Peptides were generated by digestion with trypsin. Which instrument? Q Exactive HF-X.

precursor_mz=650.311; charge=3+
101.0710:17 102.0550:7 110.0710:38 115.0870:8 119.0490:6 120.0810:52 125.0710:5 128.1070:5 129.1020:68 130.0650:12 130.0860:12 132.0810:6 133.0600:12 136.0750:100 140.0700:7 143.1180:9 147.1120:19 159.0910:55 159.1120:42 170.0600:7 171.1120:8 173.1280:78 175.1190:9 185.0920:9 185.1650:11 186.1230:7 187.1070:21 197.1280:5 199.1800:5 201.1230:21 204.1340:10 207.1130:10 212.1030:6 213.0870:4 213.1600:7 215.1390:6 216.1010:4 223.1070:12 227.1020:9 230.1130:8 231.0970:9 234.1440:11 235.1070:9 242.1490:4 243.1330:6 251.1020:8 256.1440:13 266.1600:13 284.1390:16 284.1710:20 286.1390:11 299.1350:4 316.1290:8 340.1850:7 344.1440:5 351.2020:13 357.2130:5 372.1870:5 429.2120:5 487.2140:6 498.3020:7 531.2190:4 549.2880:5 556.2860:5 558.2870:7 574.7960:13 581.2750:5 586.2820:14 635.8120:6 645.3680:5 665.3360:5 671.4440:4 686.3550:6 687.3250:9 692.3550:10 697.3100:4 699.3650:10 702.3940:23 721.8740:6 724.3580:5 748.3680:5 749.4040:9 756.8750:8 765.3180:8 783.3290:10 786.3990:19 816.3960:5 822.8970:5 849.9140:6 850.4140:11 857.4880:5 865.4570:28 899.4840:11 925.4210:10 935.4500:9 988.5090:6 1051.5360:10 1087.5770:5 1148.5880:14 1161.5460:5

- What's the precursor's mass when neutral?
  Multiplying (m/z − 1.00728) by 3 gives a neutral mass of 1947.911 Da.

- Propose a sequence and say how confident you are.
  QTSYSFSPWYGFTIHK
Certainty: 99%
Could also be: none

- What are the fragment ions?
  136.0750: imm(Y), 129.1020: y1-H2O, 159.0910: imm(W), 120.0810: imm(F), 110.0710: imm(H), 865.4570: y7, 702.3940: y6, 284.1710: y2, 147.1120: y1, 101.0710: a1, 1148.5880: y9, 574.7960: y9^2, 266.1600: y2-H2O, 130.0860: y1-NH3, 1051.5360: y8, 783.3290: b7-H2O, 230.1130: b2, 498.3020: y4, 212.1030: b2-H2O, 645.3680: y5, 213.0870: b2-NH3, 299.1350: b3-H2O

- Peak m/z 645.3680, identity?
  You are looking at y5 at m/z 645.3680, which corresponds to the last 5 residues (FTIHK), charge 1+.